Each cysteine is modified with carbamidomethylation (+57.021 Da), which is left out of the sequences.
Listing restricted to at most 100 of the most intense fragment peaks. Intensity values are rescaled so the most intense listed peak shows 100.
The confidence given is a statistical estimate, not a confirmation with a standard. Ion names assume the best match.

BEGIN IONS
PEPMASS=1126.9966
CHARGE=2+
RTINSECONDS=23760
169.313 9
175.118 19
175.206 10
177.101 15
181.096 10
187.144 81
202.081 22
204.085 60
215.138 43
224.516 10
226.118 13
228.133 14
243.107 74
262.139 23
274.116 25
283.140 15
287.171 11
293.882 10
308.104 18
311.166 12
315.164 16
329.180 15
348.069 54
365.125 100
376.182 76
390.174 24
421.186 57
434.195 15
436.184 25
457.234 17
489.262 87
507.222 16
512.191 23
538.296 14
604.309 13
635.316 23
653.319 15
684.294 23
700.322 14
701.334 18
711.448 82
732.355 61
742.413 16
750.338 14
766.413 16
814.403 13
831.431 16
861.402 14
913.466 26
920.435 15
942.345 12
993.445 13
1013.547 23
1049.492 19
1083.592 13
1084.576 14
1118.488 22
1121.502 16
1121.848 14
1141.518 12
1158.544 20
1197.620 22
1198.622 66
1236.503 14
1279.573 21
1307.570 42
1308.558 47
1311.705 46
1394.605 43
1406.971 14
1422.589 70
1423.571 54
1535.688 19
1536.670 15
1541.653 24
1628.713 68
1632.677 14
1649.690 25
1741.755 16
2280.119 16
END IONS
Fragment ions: 436.18 -> y3 | 507.22 -> y4 | 635.32 -> y5 | 750.34 -> y6 | 920.44 -> y8 | 1049.49 -> y9 | 1279.57 -> y11 | 1394.61 -> y12 | 1541.65 -> y13 | 1628.71 -> y14 | 1741.76 -> y15 | 365.13 -> b3 | 512.19 -> b4 | 177.10 -> a2 | 1118.49 -> precursor-NH3++
Match: GFCFLSFDTEEAVDKACEK [99%]
Chemical formula: C98H145N23O34S2
Calculated mass: 2251.9766 Da
Precursor error: +0.9 ppm
Share of listed intensity explained: 20%
Cleavages seen: 12 of 18
From protein: RRM domain-containing protein (TRIADDRAFT_63876, B3RVS7)
Location: 206-224
Residues the ladder does not order: G1-C3, T9-E10, A12-V13, C17-K19

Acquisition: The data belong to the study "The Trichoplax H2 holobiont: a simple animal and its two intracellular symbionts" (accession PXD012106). Sample organism: Trichoplax sp. H2. Conditions of this sample: material: whole animals. Cleaved with trypsin. For these measurements the instrument was Q Exactive and fragmentation was done by HCD.